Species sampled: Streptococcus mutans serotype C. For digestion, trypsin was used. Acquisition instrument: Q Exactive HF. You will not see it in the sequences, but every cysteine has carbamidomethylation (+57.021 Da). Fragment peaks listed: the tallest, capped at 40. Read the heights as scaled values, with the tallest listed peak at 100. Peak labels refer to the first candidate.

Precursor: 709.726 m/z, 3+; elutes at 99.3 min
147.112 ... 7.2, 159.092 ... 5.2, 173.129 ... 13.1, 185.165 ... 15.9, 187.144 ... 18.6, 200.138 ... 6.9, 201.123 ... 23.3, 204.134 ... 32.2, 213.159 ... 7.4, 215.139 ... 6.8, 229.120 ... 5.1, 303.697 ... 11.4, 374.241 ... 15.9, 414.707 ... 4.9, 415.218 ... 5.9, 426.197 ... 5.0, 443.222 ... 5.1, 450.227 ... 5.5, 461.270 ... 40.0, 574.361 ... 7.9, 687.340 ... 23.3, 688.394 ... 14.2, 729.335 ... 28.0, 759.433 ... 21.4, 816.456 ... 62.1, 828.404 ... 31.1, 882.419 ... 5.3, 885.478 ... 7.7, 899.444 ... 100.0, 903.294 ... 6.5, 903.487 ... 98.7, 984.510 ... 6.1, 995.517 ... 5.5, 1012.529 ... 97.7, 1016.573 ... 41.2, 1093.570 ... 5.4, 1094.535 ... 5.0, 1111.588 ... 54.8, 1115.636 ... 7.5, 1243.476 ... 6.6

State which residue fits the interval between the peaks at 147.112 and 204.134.
The gap equals 57.022 and corresponds to glycine (G), which has a residue mass of 57.021.

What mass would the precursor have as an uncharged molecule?
The value is 2126.156 Da, the product of (m/z − 1.00728) and 3.

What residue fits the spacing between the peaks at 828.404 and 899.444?
The interval measures 71.040 and matches alanine (A), residue mass 71.037.

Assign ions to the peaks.
y1 +K = 147.112, y2 +G = 204.134, y4 +GI = 374.241, y5 +S = 461.270, y6 +I = 574.361, y7 +N = 688.394, y8 +A = 759.433, y9 +G = 816.456, y10 +S = 903.487, y11 +I = 1016.573, y12 +V = 1115.636, b6 = 729.335, b7 +V = 828.404, b7++ = 414.707, b8 +A = 899.444, b8++ = 450.227, b9 +I = 1012.529, b10 +V = 1111.588, y10-H2O = 885.478, b8-NH3 = 882.419, int IS-CO = 173.129, int IV-CO = 185.165, int IS = 201.123, int IV = 213.159, int DI = 229.120

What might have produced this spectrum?
* KDIENEVAIVISGANISGIGK (confidence 99%)

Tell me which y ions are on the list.
y1, y2, y4, y5, y6, y7, y8, y9, y10, y11 and y12.